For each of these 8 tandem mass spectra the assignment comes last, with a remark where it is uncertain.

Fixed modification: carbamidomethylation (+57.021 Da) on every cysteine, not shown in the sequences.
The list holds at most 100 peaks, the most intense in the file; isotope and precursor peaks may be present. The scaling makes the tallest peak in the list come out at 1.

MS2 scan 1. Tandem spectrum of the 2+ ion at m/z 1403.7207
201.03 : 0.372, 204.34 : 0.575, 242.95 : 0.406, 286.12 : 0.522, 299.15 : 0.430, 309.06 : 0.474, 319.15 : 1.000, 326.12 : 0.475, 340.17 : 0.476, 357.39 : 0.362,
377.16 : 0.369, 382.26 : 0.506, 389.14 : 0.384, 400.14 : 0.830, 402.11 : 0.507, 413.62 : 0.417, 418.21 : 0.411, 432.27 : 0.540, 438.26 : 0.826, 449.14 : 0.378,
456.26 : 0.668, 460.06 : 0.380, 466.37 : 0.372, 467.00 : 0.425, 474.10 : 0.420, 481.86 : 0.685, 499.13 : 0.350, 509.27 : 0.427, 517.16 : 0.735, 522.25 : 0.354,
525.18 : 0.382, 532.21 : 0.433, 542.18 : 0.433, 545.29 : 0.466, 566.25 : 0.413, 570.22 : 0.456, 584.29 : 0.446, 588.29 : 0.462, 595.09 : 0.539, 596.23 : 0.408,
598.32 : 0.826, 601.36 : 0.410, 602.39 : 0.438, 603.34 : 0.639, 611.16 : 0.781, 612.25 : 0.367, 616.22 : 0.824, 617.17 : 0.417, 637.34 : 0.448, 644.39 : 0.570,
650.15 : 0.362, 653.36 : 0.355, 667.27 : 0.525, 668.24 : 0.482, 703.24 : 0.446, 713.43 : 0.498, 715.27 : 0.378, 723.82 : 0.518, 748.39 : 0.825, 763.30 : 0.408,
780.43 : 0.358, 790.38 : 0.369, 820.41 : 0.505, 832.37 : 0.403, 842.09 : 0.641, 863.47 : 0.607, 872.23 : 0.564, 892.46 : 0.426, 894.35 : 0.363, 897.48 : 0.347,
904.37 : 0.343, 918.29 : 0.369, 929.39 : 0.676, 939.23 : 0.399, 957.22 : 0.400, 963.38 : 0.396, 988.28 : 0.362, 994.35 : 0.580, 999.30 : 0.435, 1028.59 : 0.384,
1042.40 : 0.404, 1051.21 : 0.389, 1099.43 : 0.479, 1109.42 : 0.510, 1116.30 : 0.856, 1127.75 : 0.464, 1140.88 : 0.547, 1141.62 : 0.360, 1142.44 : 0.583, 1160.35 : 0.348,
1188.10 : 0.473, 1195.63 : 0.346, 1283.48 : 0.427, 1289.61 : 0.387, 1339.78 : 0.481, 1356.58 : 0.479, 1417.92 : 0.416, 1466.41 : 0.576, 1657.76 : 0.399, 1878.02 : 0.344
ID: VVVTGMGAITPIGNTLSEYWDGLLN(deam)GK (prob. 30%)
Labelled peaks: 319.15: y3, 432.27: y4, 438.26: b5-H2O, 456.26: b5, 545.29: y5, 602.39: y6, 644.39: b7, 715.27: b8, 929.39: b10, 1195.63: y10, 1878.02: y17

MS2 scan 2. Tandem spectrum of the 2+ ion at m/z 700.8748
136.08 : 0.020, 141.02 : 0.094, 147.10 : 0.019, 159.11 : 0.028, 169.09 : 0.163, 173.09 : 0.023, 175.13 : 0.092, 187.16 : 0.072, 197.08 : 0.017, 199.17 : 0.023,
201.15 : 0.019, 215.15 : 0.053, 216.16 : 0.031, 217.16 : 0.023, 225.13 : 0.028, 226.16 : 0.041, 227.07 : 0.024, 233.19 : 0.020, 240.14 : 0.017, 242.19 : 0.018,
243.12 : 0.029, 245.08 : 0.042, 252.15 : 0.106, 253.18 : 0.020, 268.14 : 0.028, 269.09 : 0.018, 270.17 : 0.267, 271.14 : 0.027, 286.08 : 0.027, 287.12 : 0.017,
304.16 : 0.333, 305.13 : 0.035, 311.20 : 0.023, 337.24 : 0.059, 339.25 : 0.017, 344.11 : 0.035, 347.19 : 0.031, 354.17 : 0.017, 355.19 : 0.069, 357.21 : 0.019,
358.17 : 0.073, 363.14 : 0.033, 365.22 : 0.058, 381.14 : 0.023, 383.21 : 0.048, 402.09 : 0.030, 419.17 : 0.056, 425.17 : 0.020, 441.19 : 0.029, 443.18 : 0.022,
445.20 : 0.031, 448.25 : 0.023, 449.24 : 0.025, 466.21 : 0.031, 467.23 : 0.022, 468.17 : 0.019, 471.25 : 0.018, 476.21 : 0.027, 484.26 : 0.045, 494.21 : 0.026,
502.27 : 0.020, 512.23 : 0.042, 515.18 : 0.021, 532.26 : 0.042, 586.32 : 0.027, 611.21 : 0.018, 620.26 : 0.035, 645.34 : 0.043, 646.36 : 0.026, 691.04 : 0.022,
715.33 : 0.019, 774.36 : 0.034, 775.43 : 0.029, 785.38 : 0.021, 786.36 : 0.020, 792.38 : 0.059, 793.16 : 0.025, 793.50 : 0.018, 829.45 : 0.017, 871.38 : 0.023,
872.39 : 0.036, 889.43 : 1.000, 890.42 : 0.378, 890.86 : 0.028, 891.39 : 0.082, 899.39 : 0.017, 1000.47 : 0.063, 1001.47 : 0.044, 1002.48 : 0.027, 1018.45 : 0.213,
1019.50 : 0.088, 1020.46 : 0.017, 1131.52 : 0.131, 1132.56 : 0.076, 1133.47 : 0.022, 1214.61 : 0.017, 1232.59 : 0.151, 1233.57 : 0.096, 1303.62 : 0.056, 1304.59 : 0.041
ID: PATLEPFLIDER (prob. 99%)
PTMs: none; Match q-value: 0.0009
Labelled peaks: 141.02: a2, 169.09: b2, 175.13: y1, 252.15: b3-H2O, 270.17: b3, 286.08: y2-H2O, 304.16: y2, 355.19: a4, 365.22: b4-H2O, 383.21: b4, 402.09: y3-NH3, 419.17: y3, 445.20: y7^2+, 484.26: a5, 494.21: b5-H2O, 512.23: b5, 515.18: y4-NH3, 532.26: y4, 645.34: y5, 774.36: y6-H2O, 792.38: y6, 871.38: y7-H2O, 872.39: y7-NH3, 889.43: y7, 890.42: y7 isotope, 1000.47: y8-H2O, 1018.45: y8, 1019.50: y8 isotope, 1131.52: y9, 1132.56: y9 isotope, 1214.61: y10-H2O, 1232.59: y10, 1233.57: y10 isotope, 1303.62: y11, 1304.59: y11 isotope

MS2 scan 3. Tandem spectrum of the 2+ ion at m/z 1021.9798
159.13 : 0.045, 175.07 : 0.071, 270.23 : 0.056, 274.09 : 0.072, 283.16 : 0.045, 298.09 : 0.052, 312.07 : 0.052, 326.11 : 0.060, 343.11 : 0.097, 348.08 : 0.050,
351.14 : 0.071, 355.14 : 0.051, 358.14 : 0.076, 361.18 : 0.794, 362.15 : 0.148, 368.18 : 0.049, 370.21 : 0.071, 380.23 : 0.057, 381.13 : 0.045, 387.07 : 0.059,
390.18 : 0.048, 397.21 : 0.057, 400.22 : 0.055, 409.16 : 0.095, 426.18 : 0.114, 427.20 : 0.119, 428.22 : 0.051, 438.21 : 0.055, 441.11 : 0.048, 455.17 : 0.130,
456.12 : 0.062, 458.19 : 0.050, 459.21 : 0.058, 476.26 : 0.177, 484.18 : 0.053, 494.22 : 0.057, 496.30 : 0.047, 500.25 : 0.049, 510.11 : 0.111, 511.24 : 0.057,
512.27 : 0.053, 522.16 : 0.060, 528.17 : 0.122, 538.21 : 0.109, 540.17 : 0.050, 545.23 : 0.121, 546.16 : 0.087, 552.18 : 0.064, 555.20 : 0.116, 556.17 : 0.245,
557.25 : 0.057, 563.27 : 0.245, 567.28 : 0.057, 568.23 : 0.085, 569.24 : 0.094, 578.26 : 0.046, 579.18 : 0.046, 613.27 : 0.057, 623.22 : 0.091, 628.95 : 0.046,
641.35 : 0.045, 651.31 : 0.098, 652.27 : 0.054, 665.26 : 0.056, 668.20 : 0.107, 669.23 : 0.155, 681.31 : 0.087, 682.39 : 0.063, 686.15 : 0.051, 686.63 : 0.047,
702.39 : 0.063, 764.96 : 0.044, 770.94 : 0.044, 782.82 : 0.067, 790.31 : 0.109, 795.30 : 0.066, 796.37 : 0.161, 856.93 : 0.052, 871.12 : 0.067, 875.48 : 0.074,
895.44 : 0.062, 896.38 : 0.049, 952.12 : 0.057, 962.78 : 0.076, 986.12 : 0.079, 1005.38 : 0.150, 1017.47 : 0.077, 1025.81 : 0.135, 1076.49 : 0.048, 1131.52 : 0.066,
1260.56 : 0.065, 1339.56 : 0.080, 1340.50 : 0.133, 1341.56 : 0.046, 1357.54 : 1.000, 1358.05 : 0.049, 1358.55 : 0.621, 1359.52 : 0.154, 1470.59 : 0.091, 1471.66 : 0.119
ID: GAGNSWIPENNINISN(deam)GER (prob. 95%)
PTMs: deamidation on N16; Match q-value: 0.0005
Labelled peaks: 159.13: Imm-W, 175.07: y1, 283.16: b4-NH3, 343.11: y3-H2O, 361.18: y3, 362.15: y3 isotope, 370.21: b5-NH3, 387.07: b5, 458.19: y4-H2O, 459.21: y4-NH3, 476.26: y4, 545.23: a6 or y5-H2O, 555.20: b6-H2O, 556.17: b6-NH3, 557.25: b6-NH3 isotope, 563.27: y5, 668.20: b7-H2O, 669.23: b7-NH3, 790.31: y7, 895.44: b9-NH3, 1017.47: y9, 1131.52: y10, 1260.56: y11, 1339.56: y12-H2O or a13, 1357.54: y12, 1470.59: y13

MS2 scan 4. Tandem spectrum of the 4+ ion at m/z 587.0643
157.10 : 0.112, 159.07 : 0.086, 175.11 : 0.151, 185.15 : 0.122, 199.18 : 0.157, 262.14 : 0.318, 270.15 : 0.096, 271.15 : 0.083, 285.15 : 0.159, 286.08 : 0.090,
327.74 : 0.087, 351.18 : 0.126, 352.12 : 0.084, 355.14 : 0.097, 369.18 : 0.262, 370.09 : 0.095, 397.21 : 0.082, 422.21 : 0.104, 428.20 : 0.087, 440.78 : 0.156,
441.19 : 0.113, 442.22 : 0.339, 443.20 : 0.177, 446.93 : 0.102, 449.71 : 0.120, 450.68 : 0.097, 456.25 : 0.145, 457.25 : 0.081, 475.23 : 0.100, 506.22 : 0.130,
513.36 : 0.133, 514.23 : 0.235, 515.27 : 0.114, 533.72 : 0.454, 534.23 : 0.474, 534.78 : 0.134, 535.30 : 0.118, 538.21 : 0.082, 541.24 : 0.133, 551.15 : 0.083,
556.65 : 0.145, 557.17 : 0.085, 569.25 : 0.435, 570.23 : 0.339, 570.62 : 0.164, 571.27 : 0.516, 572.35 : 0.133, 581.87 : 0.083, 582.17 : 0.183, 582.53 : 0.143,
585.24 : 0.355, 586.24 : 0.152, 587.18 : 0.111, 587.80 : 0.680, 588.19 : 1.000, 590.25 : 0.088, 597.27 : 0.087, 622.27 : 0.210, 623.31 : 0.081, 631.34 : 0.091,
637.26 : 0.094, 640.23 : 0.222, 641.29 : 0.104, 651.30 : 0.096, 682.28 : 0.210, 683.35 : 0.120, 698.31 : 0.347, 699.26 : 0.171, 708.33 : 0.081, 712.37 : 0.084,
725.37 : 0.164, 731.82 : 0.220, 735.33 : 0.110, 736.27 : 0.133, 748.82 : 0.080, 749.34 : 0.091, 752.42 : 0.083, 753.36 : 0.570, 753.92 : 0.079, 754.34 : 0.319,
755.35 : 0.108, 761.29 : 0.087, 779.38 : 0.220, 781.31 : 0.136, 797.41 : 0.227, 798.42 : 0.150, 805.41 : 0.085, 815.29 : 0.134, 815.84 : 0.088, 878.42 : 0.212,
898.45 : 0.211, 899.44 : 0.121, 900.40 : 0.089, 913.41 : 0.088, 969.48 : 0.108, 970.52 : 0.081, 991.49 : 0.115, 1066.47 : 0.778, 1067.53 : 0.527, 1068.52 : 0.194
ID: FHGNLIALQN(deam)GIPATVIAHDSR (prob. 80%) / FHGN(deam)LIALQNGIPATVIAHDSR (prob. 5%)
Labelled peaks, assuming the first: 157.10: y1-H2O, 175.11: y1, 262.14: y2, 285.15: b2 or b5^2+, 428.20: a4, 456.25: b4, 514.23: y4, 533.72: y10^2+, 569.25: b5, 590.25: y11^2+, 640.23: b12^2+, 682.28: b6, 683.35: b6 isotope, 698.31: y6, 699.26: y6 isotope, 735.33: b7-H2O, 753.36: b7, 779.38: y7-H2O, 797.41: y7, 798.42: y7 isotope, 898.45: y8, 899.44: y8 isotope, 969.48: y9, 970.52: y9 isotope, 1066.47: y10, 1067.53: y10 isotope

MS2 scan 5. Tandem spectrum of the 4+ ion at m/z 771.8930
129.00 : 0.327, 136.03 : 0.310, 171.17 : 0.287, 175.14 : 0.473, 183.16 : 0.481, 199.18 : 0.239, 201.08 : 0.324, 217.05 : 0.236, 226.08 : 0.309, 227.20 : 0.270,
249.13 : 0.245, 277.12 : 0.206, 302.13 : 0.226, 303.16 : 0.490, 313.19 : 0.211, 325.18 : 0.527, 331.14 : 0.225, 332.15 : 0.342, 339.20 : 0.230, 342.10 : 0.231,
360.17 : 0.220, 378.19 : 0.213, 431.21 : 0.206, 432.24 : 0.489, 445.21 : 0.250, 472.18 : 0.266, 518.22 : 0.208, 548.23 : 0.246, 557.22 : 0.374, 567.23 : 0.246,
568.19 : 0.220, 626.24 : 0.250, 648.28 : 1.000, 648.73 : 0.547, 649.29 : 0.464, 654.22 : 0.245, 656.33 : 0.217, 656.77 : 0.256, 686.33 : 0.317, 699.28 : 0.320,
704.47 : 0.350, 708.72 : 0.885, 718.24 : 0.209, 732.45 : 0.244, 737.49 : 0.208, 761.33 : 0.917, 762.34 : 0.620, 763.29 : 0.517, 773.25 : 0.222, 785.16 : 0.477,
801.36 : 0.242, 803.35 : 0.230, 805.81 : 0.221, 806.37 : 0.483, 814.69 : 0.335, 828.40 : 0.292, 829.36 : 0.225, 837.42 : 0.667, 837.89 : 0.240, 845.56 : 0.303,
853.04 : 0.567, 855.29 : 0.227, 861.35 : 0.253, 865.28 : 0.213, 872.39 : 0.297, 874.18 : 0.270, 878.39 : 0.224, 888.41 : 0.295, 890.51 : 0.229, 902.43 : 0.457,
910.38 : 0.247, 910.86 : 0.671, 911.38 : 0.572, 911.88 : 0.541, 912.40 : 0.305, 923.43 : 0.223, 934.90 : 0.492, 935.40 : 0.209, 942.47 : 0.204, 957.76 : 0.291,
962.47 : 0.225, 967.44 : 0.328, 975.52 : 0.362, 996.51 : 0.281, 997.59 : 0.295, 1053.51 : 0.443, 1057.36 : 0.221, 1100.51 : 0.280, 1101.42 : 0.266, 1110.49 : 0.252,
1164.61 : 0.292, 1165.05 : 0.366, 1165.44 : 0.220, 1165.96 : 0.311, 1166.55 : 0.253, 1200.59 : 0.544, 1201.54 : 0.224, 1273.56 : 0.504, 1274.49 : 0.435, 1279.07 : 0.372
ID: ATFPINIESYKPLSLDPTNSILTDEQR with a sodium ion in place of a proton (+21.982 Da) (unlocalised) (prob. 90%)
Labelled peaks: 136.03: Imm-Y, 175.14: y1, 302.13: b3-H2O, 303.16: y2, 432.24: y3, 648.28: y5, 761.33: y6, 806.37: y14^2+, 814.69: y21^3+, 837.89: b15^2+, 910.86: y16^2+, 996.51: b18-H2O^2+, 1100.51: y19^2+, 1165.05: y20^2+, 1273.56: y11, 1274.49: y11 isotope

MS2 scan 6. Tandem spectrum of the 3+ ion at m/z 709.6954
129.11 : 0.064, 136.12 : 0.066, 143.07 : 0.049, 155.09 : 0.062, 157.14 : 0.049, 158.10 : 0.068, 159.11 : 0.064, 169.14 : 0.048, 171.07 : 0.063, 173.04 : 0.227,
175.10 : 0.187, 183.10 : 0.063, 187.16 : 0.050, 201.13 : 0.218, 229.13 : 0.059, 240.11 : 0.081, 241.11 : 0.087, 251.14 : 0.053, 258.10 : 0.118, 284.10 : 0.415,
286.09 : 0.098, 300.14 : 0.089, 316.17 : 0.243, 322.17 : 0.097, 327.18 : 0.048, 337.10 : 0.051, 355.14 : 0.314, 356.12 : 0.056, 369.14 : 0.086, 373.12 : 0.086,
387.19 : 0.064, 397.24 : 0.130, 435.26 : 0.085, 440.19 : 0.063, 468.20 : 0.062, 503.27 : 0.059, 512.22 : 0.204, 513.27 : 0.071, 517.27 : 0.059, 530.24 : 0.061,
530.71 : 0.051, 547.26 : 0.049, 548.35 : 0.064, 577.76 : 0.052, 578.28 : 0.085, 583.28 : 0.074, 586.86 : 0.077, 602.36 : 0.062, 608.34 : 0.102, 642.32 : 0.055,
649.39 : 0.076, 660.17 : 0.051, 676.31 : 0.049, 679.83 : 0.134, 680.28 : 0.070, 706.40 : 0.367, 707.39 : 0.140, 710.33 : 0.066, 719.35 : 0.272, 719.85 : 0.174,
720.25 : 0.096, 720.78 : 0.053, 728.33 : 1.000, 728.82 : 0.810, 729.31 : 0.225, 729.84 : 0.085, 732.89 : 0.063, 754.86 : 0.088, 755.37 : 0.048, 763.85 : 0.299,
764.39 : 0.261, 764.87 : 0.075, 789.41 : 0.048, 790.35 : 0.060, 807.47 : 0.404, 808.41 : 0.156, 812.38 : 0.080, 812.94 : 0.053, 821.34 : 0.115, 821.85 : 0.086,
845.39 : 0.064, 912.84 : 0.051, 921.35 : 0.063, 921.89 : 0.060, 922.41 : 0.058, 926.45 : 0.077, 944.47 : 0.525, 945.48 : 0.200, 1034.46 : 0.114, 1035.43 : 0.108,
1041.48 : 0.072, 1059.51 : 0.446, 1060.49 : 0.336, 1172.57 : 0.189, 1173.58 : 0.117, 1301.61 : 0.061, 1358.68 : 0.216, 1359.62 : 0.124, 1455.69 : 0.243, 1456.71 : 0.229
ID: DGISLDAPGEIN(deam)HTGTLIFR (prob. 98%)
PTMs: deamidation on N12; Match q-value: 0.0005
Labelled peaks: 155.09: b2-H2O, 157.14: y1-H2O, 158.10: y1-NH3, 173.04: b2, 175.10: y1, 258.10: a3, 286.09: b3, 322.17: y2, 355.14: b4-H2O, 356.12: b4-H2O isotope, 373.12: b4, 435.26: y3, 468.20: b5-H2O, 548.35: y4, 578.28: y10-NH3^2+ or y10-H2O^2+, 586.86: y10^2+, 649.39: y5, 679.83: y12^2+, 706.40: y6, 707.39: y6 isotope, 719.35: y13-H2O^2+, 728.33: y13^2+, 754.86: y14-H2O^2+, 763.85: y14^2+, 789.41: y7-H2O, 807.47: y7, 821.34: y15^2+, 921.35: y17^2+, 926.45: y8-H2O, 944.47: y8, 945.48: y8 isotope, 1041.48: y9-H2O, 1059.51: y9, 1060.49: y9 isotope, 1172.57: y10, 1173.58: y10 isotope, 1301.61: y11, 1358.68: y12, 1359.62: y12 isotope, 1455.69: y13, 1456.71: y13 isotope

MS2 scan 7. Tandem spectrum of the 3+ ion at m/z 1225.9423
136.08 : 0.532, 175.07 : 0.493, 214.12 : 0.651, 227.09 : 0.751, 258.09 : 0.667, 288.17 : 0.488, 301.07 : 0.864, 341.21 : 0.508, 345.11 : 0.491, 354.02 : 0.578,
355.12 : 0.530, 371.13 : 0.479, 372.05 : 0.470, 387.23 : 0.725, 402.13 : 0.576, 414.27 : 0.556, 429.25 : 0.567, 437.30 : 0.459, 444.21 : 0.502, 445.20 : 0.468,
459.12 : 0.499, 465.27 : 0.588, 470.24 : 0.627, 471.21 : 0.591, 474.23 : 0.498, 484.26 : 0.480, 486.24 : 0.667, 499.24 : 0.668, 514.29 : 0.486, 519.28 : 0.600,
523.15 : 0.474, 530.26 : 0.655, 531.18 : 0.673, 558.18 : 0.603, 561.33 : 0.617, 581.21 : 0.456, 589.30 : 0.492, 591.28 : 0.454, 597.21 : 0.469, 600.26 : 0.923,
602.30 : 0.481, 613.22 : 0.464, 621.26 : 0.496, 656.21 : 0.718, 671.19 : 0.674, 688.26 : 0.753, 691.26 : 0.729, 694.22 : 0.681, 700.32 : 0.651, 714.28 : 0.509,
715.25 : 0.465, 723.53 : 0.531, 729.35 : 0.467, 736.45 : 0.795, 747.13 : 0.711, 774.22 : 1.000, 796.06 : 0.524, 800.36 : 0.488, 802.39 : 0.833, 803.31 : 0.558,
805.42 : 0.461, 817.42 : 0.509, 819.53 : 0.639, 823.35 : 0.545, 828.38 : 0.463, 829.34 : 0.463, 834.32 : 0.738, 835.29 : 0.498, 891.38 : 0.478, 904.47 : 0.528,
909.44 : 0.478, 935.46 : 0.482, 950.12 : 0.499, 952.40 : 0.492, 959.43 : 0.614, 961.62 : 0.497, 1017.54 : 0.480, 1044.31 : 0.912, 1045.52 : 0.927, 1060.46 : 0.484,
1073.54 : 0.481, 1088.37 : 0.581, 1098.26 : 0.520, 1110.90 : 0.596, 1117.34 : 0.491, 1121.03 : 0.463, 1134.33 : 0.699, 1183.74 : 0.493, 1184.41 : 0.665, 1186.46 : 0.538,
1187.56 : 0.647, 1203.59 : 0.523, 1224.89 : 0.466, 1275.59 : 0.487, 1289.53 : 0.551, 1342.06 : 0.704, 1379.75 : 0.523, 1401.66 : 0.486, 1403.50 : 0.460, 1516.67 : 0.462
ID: WVTYALIEAEELGITQENVDDLKQN(deam)SDNPTIR (prob. 50%) / WVTYALIEAEELGITQENVDDLKQ(deam)NSDNPTIR (prob. 10%)
Labelled peaks, assuming the first: 136.08: Imm-Y, 175.07: y1, 258.09: a2, 288.17: y2, 387.23: b3, 486.24: y4, 600.26: y5, 621.26: b5, 802.39: y7, 803.31: y7 isotope, 909.44: b16^2+, 1045.52: y9, 1401.66: y12, 1516.67: y13

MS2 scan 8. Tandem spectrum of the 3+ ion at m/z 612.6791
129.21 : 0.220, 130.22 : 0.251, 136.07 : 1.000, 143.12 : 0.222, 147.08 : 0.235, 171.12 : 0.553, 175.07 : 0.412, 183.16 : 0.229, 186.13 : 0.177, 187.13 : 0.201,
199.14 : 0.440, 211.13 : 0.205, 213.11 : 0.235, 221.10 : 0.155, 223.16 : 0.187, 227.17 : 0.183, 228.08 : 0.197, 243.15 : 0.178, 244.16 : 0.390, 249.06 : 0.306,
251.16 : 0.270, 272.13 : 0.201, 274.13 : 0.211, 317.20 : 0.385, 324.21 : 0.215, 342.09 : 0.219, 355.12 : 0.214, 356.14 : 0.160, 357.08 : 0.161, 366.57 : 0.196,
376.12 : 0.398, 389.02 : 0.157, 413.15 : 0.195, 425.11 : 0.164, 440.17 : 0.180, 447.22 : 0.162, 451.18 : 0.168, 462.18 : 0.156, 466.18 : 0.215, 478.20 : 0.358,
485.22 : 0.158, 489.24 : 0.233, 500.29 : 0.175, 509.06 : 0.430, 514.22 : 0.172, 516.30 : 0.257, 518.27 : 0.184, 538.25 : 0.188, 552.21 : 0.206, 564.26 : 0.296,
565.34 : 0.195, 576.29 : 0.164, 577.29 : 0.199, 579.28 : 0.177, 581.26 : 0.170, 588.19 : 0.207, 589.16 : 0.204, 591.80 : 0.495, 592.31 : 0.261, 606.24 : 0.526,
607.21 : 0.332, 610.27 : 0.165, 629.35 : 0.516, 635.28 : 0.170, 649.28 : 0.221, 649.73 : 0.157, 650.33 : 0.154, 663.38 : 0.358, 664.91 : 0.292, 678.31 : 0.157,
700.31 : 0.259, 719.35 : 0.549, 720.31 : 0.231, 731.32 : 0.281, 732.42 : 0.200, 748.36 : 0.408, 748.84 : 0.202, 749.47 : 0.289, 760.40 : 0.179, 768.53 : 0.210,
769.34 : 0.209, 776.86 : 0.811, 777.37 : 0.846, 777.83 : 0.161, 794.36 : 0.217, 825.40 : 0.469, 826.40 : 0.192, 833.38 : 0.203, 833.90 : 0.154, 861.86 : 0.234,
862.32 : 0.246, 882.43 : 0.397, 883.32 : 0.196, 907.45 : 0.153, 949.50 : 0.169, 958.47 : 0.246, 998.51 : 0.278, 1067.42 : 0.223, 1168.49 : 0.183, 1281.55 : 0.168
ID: LGLGPTN(deam)EERPILQGLK (prob. 70%) / LGLGPTNEERPILQ(deam)GLK (prob. 20%)
Labelled peaks, assuming the first: 143.12: a2, 147.08: y1, 171.12: b2, 243.15: y2-NH3, 317.20: y3, 591.80: y10^2+, 649.28: y11^2+, 748.36: y13^2+, 760.40: b14^2+, 768.53: y7, 777.37: y14^2+, 833.38: y15^2+, 862.32: y16^2+

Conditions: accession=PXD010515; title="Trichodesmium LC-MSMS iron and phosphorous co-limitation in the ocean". The analysed material came from Trichodesmium erythraeum IMS101. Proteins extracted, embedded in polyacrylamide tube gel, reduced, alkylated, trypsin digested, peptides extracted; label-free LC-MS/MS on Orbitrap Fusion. Sample conditions: strain: IMS101. For digestion, trypsin was used. Instrument | Orbitrap Fusion. Expect fragment mass errors of up to 0.5 m/z.